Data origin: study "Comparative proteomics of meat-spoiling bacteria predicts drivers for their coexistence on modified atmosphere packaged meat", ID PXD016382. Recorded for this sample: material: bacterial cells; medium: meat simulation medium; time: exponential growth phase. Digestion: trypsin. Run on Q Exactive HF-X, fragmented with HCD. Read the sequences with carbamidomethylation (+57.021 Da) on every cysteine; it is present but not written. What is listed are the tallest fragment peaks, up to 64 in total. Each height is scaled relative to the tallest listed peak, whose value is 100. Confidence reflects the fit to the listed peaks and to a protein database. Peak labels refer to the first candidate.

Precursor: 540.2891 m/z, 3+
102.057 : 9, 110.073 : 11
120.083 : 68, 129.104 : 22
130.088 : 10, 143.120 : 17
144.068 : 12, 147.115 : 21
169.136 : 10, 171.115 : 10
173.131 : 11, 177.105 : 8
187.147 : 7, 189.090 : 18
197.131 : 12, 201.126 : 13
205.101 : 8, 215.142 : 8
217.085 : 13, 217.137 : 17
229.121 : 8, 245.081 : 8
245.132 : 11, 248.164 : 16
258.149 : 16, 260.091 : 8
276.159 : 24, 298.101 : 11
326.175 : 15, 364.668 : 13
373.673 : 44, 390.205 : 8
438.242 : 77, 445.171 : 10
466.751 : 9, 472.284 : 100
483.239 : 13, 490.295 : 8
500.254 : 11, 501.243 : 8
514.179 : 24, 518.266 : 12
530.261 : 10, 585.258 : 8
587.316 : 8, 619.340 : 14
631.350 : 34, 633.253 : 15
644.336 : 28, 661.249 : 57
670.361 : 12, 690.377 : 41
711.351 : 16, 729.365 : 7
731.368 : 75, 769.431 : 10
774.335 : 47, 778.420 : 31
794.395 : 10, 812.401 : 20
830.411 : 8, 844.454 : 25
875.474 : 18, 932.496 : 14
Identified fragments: 147.115: y1 +K | 248.164: y2 +T | 490.295: y4 +EL | 619.340: y5 +E | 690.377: y6 +A | 729.365: b6 | 830.411: b7 +T | 129.104: y1-H2O | 130.088: y1-NH3 | 472.284: y4-H2O | 483.239: b4-H2O | 711.351: b6-H2O | 812.401: b7-H2O | 102.057: a1
Proposed sequence: ETNRIDTVAEELTK
Estimated probability: 0.99
Molecular formula: C67H115N19O27; Theoretical neutral mass: 1617.8210 Da; Share of listed intensity explained: 24%; Backbone bonds with an ion: 7 of 13; Neutral mass: 1617.845 Da; Residues the ladder does not order: E1-D6, E11-L12
Likely interfering peptide: DTCHFILSGDPVEK, charge 3, m/z 539.93; its peaks: 217.085: b2 | 276.159: y2 | 514.179: b4 | 587.316: y5 | 644.336: y6 | 661.249: b5 | 731.368: y7 | 774.335: b6 | 844.454: y8